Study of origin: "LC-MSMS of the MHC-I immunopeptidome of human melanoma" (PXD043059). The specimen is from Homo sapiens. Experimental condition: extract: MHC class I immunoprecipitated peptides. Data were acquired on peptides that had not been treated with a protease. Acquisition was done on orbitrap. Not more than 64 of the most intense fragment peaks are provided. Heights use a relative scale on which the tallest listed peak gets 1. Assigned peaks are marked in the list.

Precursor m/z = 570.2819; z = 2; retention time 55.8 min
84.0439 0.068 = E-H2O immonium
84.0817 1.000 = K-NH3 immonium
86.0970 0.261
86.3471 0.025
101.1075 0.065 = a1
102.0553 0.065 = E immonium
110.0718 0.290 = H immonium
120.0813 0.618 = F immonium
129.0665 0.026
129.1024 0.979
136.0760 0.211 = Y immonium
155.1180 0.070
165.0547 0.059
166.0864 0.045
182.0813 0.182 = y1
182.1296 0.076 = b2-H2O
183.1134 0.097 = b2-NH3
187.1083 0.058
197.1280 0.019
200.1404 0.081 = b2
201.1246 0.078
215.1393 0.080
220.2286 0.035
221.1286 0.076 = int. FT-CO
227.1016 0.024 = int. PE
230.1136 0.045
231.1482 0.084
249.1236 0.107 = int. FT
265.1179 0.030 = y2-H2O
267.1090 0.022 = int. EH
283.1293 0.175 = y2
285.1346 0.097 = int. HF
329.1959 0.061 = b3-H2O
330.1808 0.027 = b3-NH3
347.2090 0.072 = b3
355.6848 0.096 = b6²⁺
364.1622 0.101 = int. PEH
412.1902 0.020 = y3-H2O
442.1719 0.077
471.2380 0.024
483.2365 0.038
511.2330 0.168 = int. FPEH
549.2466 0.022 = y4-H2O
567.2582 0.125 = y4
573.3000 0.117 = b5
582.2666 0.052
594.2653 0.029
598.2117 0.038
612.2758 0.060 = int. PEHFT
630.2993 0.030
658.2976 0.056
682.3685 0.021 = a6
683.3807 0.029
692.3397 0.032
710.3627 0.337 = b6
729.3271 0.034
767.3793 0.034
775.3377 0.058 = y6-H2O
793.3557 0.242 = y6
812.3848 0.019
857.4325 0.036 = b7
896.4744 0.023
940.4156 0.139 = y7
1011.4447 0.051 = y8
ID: KAFPEHFTY, probability 0.99
Modified residues: none; Precursor mass error: +3.9 ppm; Matched intensity: 68%; Bonds covered: 7 of 8; From protein: Glycogen [starch] synthase, muscle (GYS1, P13807); Location: 615-623; Measured neutral mass: 1138.549 Da